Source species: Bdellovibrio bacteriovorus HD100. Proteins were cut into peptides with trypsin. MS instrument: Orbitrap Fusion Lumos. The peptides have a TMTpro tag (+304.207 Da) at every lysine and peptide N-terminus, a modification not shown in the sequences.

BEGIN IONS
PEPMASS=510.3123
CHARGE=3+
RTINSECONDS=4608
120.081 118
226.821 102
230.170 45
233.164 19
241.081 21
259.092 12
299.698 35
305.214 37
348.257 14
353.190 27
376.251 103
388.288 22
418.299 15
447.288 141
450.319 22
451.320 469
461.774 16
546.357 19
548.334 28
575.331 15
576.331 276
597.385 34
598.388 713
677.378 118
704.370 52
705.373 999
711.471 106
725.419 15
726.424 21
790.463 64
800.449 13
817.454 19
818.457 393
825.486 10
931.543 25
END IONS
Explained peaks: 451.320 -> y1 +K; 598.388 -> y2 +F; 299.698 -> y2^2; 711.471 -> y3 +I; 376.251 -> b1 +A; 447.288 -> b2 +A; 576.331 -> b3 +E; 705.373 -> b4 +E; 818.457 -> b5 +L; 931.543 -> b6 +I; 800.449 -> b5-H2O; 348.257 -> a1; 548.334 -> a3; 677.378 -> a4; 790.463 -> a5; 241.081 -> internal EE-H2O; 259.092 -> internal EE; 120.081 -> immonium F; 305.214 -> intact tag
Hits:
* AAEELIFK	99%
Mods: only the fixed ones
Chemical formula: C59[13C]14H119N11[15N]4O19
Monoisotopic mass: 1527.9158 Da
Precursor error: -0.5 ppm
Organism: Bdellovibrio bacteriovorus
Order taken from the database: none